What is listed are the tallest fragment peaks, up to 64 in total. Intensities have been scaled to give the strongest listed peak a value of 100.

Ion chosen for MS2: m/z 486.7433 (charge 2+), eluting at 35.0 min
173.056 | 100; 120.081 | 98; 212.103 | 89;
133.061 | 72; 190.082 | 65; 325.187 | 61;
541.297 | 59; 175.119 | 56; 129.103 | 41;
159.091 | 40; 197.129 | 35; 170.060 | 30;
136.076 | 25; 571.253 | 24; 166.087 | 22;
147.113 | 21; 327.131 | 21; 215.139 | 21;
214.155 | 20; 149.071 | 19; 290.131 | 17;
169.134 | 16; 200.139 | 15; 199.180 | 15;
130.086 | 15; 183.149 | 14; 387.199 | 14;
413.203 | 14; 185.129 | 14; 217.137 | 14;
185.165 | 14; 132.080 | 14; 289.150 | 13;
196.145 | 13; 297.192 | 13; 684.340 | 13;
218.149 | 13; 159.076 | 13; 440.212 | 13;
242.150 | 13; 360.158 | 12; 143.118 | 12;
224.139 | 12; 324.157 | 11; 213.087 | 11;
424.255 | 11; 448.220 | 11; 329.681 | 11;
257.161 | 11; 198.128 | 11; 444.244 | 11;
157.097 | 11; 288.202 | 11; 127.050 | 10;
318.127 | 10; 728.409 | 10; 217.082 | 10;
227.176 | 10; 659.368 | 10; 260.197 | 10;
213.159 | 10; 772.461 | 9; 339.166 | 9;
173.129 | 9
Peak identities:
mz,ion
133.061,y1
190.082,y2
289.150,y3
360.158,b3
571.253,b5
684.340,b6
173.056,y2-NH3
217.137,a2
325.187,int. PNI
327.131,int. DPN
424.255,int. PNIV
440.212,int. DPNI
Match: IMDPNIVGN (prob. 0.99)
Chemical formula: C41H69N11O14S; Calculated monoisotopic mass: 971.4746 Da; Precursor mass error: -2.6 ppm; Explained intensity: 29%; Bonds covered: 5 of 8; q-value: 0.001; Protein: ATP synthase F(1) complex catalytic subunit beta, mitochondrial (Atp5f1b, P56480); Protein positions: 407-415; Protein's organism: Mus musculus; Precursor neutral mass: 971.472 Da; Peptide ends: one end was not made by the enzyme

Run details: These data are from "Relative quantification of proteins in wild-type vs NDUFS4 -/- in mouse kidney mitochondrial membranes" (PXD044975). The material is from Mus musculus. The sample: material: kidney mitochondrial membranes; genotype: wild type; health: healthy; time: age 4-5 weeks. Protein digestion was performed with trypsin. MS2 spectra: HCD, acquired on Q Exactive HF.